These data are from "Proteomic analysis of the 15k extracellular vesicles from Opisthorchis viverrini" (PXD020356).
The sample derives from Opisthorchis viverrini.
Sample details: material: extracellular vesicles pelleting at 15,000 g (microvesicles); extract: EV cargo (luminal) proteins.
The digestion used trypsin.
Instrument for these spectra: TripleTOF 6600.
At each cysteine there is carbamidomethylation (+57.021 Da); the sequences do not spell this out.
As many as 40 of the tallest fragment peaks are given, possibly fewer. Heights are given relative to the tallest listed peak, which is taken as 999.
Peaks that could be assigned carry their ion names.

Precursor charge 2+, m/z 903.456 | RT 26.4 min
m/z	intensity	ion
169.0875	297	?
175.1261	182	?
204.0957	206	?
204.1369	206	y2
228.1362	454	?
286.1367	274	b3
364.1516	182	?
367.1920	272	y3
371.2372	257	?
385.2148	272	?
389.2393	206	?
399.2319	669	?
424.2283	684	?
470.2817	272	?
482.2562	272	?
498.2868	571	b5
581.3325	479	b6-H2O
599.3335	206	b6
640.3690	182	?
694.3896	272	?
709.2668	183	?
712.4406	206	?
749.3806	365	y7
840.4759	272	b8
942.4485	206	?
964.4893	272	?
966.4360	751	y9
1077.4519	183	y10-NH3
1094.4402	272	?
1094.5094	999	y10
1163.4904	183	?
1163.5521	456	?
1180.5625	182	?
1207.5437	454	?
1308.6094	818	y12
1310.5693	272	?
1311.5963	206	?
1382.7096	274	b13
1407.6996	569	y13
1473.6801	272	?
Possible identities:
  LGDIVTIQGCPEVGYGK | 99%
PTMs: only the fixed ones
Bonds covered: 10 of 16
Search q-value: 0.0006
Observed mass: 1804.897 Da
Order not fixed by the main ion series: L1-D3, G9-C10, P11-V13, G16-K17